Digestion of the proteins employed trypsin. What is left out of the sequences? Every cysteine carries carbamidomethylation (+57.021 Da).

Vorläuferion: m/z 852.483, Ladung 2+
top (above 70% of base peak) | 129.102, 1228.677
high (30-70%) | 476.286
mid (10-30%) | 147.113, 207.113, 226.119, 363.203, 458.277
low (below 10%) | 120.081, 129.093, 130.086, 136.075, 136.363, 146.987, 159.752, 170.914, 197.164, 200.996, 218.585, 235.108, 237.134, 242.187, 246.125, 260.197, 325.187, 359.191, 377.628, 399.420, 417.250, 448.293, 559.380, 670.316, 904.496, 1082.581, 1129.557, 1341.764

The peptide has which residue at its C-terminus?
K = lysine.

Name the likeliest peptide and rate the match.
{"SFKLPQVSEESVLLK": "99%"}

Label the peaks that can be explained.
F immonium at 120.081, y1-H2O+ at 129.102, y1-NH3+ at 130.086, y1+ at 147.113, a2+ at 207.113, int PQ at 226.119, b2+ at 235.108, y2-H2O+ at 242.187, y2+ at 260.197, int PQV at 325.187, b3+ at 363.203, a4+ at 448.293, b4-H2O+ at 458.277, b4+ at 476.286, y5+ at 559.380, y8+ at 904.496, y11+ at 1228.677, y12+ at 1341.764

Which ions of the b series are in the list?
b2, b3 and b4.

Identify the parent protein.
5'-nucleotidase, lipoprotein e(P4) family (RGC63_07010, A0A293V141, Helicobacter pylori), residues 149 to 163 (other genes whose proteins hold it: 37).

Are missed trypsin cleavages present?
The enzyme failed to cut after K3, giving a count of 1.